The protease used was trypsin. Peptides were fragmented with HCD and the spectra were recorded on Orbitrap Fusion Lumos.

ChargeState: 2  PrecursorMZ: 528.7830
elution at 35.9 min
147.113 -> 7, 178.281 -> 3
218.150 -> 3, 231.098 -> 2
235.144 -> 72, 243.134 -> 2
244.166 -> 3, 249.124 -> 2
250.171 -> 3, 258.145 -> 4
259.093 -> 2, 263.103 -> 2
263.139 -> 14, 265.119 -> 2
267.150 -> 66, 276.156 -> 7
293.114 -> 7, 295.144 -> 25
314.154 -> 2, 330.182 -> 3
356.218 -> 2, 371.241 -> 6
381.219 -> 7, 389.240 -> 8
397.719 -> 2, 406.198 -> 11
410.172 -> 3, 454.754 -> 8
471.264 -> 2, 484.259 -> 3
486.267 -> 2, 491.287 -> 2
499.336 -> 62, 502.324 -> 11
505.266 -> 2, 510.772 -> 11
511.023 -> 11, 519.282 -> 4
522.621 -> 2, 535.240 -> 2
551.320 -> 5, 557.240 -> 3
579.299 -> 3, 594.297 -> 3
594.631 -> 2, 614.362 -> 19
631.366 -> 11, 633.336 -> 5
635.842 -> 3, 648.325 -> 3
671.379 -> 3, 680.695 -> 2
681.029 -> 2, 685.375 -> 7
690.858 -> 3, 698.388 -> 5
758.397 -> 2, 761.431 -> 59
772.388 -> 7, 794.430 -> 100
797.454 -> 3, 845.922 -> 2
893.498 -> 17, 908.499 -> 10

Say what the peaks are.
147.113: y1, 276.156: y2, 389.240: y3, 502.324: y4, 631.366: y5, 794.430: y6, 397.719: y6++, 893.498: y7, 263.139: b2, 258.145: y2-H2O, 235.144: a2, 356.218: internal ELL, 406.198: internal YEL, 505.266: internal VYEL, 519.282: internal YELL

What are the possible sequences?
YVYELLEK, secure, 99%
Likely interfering peptide: FFFDPVRK [z=2] - 295.144: b2, 499.336: y4, 557.240: b4, 614.362: y5, 761.431: y6, 908.499: y7